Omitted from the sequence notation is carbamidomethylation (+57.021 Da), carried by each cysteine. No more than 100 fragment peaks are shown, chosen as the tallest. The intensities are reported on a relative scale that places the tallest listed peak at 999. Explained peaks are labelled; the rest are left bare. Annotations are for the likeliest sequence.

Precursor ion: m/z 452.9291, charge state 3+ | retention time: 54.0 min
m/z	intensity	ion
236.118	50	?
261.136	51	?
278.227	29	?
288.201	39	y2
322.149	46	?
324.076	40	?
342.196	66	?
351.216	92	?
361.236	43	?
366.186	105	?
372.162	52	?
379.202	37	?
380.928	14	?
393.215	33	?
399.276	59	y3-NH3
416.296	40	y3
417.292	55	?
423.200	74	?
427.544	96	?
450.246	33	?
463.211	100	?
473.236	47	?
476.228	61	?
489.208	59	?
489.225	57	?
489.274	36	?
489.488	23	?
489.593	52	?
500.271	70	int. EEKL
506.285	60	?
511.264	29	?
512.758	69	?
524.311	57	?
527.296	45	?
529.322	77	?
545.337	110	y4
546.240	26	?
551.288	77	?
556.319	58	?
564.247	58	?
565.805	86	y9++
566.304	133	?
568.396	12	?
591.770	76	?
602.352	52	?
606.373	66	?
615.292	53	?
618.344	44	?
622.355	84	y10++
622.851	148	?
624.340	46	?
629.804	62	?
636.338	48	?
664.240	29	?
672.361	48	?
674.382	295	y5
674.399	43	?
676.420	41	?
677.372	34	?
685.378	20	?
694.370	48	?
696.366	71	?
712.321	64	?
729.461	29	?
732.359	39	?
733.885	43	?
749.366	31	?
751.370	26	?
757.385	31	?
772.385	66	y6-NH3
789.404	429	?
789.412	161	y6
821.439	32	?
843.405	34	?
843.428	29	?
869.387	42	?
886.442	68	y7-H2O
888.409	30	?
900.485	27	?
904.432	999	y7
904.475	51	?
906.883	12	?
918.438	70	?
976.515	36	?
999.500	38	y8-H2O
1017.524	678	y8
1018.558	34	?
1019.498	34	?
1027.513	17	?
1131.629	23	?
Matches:
#1 ILIIDDEEKLR | 99%
PTMs: none | Molecular formula: C60H105N15O20 | Calculated mass: 1355.7660 Da | Intensity explained: 40% | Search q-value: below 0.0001 | Residues whose order the peaks leave open: L10-R11

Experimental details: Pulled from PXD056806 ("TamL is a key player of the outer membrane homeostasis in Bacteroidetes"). Species of origin: Flavobacterium johnsoniae. The sample: medium: CYE medium. The proteins underwent trypsin digestion. Data were collected on timsTOF Pro.